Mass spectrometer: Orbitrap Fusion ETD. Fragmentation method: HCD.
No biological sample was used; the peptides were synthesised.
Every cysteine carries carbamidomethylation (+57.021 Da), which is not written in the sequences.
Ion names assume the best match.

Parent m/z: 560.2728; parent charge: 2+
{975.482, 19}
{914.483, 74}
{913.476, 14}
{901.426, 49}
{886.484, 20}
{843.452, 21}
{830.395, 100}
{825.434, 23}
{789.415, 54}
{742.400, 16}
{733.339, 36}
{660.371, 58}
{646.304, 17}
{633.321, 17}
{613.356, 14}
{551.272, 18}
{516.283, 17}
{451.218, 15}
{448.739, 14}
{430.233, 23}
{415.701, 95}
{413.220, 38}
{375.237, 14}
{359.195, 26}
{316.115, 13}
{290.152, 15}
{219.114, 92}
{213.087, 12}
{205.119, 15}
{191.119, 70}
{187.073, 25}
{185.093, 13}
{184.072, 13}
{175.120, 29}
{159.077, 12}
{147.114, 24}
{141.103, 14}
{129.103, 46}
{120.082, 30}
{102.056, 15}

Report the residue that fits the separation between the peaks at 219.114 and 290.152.
Difference 71.038, in line with alanine (A) (residue mass 71.037).

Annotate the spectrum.
Imm-F	120.08
y1-H2O	129.10
y1	147.11
DA-CO internal	159.08
PS internal	185.09
DA internal	187.07
a2	191.12
PD internal	213.09
b2	219.11
b3	290.15
y3	359.20
y8 2+	415.70
y4	430.23
y9 2+	451.22
precursor-H2O 2+	551.27
y6	646.30
y7	733.34
y8	830.40
y9	901.43

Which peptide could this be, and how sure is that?
1) FAAPSTDAPDK, secure, 99%